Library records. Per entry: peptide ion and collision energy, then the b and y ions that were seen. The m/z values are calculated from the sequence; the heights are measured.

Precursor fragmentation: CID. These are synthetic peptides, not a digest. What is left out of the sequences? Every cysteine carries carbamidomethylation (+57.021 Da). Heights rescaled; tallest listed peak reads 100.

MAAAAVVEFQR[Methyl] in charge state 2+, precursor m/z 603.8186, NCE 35
189.135|6 "y1"
203.085|3 "b2"
274.122|12 "b3"
317.193|14 "y2"
345.159|15 "b4"
416.196|36 "b5"
431.743|3 "y7++"
464.262|29 "y3"
467.261|4 "y8++"
502.780|9 "y9++"
515.265|70 "b6"
538.298|2 "y10++"
593.304|52 "y4"
614.333|16 "b7"
692.373|100 "y5"
743.376|21 "b8"
791.441|63 "y6"
862.478|35 "y7"
890.444|12 "b9"
933.515|13 "y8"
1004.552|11 "y9"
1018.503|14 "b10"
1075.589|2 "y10"

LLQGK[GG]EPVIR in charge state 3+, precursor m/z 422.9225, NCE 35
175.119|4 "y1"
227.175|26 "b2"
242.666|55 "y4++"
288.203|15 "y2"
327.700|8 "b5++"
355.234|12 "b3"
387.271|10 "y3"
392.222|68 "b6++"
412.255|8 "b4"
428.256|3 "y6++"
440.748|4 "b7++"
456.767|25 "y7++"
484.324|100 "y4"
490.282|4 "b8++"
520.796|52 "y8++"
546.824|1 "b9++"
577.338|13 "y9++"
613.367|10 "y5"
654.393|6 "b5"
783.436|15 "b6"

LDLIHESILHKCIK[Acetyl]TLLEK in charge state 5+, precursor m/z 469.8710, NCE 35
147.113|13 "y1"
195.123|2 "y3++"
229.118|42 "b2"
251.665|6 "y4++"
258.497|6 "y6+++"
276.155|5 "y2"
296.676|9 "b5++"
302.189|4 "y5++"
342.202|12 "b3"
349.535|1 "y8+++"
361.198|3 "b6++"
387.242|8 "y6++"
389.239|40 "y3"
391.221|8 "b10+++"
392.234|6 "y9+++"
404.714|9 "b7++"
433.919|11 "b11+++"
437.920|12 "y10+++"
443.784|8 "y7++"
455.286|30 "b4"
461.256|72 "b8++"
475.615|8 "y11+++"
487.262|3 "b12+++"
502.324|85 "y4"
513.309|3 "y12+++"
523.799|3 "y8++"
524.957|7 "b13+++"
542.320|11 "y13+++"
581.659|8 "b14+++"
585.334|35 "y14+++"
586.327|10 "b10++"
587.847|22 "y9++"
592.345|5 "b5"
603.371|42 "y5"
615.341|13 "b15+++"
631.021|100 "y15+++"
653.036|16 "b16+++"
656.376|33 "y10++"
668.715|64 "y16+++"
690.731|9 "b17+++"
706.410|2 "y17+++"
712.918|11 "y11++"
721.388|3 "b6"
730.390|4 "b12++"
769.460|3 "y12++"
773.477|4 "y6"
786.932|2 "b13++"
808.420|7 "b7"
812.976|4 "y13++"
871.985|2 "b14++"
877.498|4 "y14++"
921.504|3 "b8"
922.509|2 "b15++"
979.051|2 "b16++"
1046.591|2 "y8"

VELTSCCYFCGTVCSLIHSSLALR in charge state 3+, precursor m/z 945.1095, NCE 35
342.202|4 "b3"
392.227|2 "y7++"
443.250|5 "b4"
472.324|1 "y4"
530.282|2 "b5"
548.827|1 "y10++"
559.356|2 "y5"
628.843|7 "y11++"
646.388|7 "y6"
678.377|5 "y12++"
690.313|7 "b6"
728.901|3 "y13++"
757.411|20 "y14++"
783.447|10 "y7"
837.427|26 "y15++"
850.343|4 "b7"
896.531|6 "y8"
910.961|39 "y16++"
992.493|28 "y17++"
1009.615|3 "y9"
1013.407|3 "b8"
1072.508|50 "y18++"
1094.470|2 "b18++"
1096.647|3 "y10"
1137.986|2 "b19++"
1152.523|65 "y19++"
1160.475|3 "b9"
1196.039|100 "y20++"
1238.044|5 "b21++"
1246.563|78 "y21++"
1256.678|4 "y11"
1303.105|43 "y22++"
1320.506|2 "b10"
1330.105|1 "b23++"
1367.626|2 "y23++"

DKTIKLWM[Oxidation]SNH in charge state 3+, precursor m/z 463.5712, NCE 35
156.077|8 "y1"
244.129|13 "b2"
345.177|6 "b3"
350.224|2 "b6++"
357.152|4 "y3"
402.179|4 "y6++"
458.261|42 "b4"
466.226|4 "y7++"
504.187|7 "y4"
516.781|1 "b8++"
522.768|21 "y8++"
573.292|100 "y9++"
586.356|3 "b5"
617.318|9 "b10++"
690.266|8 "y5"
699.440|1 "b6"
803.350|7 "y6"
931.445|3 "y7"